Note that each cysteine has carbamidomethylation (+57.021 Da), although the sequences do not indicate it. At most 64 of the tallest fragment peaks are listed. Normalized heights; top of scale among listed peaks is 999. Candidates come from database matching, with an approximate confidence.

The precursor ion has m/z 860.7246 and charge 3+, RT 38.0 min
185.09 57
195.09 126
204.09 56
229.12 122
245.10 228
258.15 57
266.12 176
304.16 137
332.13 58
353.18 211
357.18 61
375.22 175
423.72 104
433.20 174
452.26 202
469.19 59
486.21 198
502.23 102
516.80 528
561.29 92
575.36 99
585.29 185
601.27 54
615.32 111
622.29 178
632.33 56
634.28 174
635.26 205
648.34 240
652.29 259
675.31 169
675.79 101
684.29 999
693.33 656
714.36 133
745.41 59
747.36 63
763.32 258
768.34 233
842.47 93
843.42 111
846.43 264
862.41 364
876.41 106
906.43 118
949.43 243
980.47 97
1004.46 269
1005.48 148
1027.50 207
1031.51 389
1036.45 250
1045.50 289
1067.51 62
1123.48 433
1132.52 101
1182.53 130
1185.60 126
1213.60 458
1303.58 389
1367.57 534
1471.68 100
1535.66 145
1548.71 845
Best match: GHAPSTAAPAPSPAPM(+15.99)SSSVQSDEER (almost certain, 99%)
Modified residues: oxidation on M16 | Chemical formula: C105H166N32O42S | Monoisotopic mass: 2579.1558 Da | Error: -1.5 ppm | Explained intensity: 53% | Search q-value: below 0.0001 | Source protein: Transmembrane protein 163 (Tmem163, Q8C996) | Measured neutral mass: 2579.152 Da | Order not shown by the fragments: G1-H2, P4-A7, P9-S12, P13-A14, P15-M16, S19-V20, S22-D23, E25-R26
Matched peaks: 304.16 y2, 433.20 y3, 635.26 y5, 763.32 y6, 949.43 y8, 1036.45 y9, 1123.48 y10, 1367.57 y12, 684.29 y12²⁺, 1535.66 y14, 768.34 y14²⁺, 195.09 b2, 266.12 b3, 622.29 b7, 693.33 b8, 1045.50 b12, 1213.60 b14, 1303.58 y12-CH4SO, 652.29 y12-CH4SO²⁺, 1027.50 b12-H2O, 1185.60 a14, 185.09 internal PS, 245.10 internal PM(+15.99), 332.13 internal PM(+15.99)S, 353.18 internal PAPS, 357.18 internal APST

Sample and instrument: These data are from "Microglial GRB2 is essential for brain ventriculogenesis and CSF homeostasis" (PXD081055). Organism(s): Mus musculus. Experimental condition: material: whole brain; genotype: wild type (Grb2 fl/fl control). Cleaved with trypsin. Measured on Q Exactive Plus (HCD).